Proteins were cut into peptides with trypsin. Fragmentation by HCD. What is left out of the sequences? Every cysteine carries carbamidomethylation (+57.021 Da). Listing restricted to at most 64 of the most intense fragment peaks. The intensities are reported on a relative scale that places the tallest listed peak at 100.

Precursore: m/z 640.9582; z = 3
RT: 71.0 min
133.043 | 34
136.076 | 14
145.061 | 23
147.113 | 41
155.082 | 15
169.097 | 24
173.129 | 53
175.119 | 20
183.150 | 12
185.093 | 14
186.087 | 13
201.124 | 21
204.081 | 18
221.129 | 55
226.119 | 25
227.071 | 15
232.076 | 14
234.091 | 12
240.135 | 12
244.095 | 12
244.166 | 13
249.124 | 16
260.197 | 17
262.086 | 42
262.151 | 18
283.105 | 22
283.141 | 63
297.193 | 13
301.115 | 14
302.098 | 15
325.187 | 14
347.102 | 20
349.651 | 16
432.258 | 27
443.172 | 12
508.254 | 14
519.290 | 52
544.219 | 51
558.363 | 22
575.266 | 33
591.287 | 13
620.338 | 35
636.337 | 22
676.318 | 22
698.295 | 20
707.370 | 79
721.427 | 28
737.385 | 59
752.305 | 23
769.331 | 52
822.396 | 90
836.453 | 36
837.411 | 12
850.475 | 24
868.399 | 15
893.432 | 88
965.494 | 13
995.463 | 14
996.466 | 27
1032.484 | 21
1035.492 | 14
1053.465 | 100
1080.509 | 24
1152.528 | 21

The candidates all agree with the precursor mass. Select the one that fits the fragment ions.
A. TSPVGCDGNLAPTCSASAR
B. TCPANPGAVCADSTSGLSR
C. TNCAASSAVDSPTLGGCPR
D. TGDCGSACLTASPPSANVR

Answer: B (TCPANPGAVCADSTSGLSR). Matched ions (b and y): 1 for A, 15 for B, 1 for C and 1 for D.

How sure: 0.99
Ions assigned:
| m/z | ion |
|---|---|
| 175.119 | y1 +R |
| 262.151 | y2 +S |
| 432.258 | y4 +GL |
| 519.290 | y5 +S |
| 620.338 | y6 +T |
| 707.370 | y7 +S |
| 822.396 | y8 +D |
| 893.432 | y9 +A |
| 1053.465 | y10 +C |
| 1152.528 | y11 +V |
| 262.086 | b2 +TC |
| 544.219 | b5 +PAN |
| 698.295 | b7 +PG |
| 769.331 | b8 +A |
| 868.399 | b9 +V |
| 752.305 | b8-NH3 |
| 234.091 | a2 |
| 145.061 | internal SG |
| 155.082 | internal PG |
| 169.097 | internal PA |
| 173.129 | internal LS-CO |
| 186.087 | internal AN |
| 201.124 | internal LS |
| 204.081 | internal CA-CO |
| 226.119 | internal PGA |
| 232.076 | internal CA |
| 283.141 | internal PAN |
| 325.187 | internal PGAV |
| 347.102 | internal CAD |
| 443.172 | internal CPAN |
| 508.254 | internal PANPGA |
| 133.043 | imm C(cam) |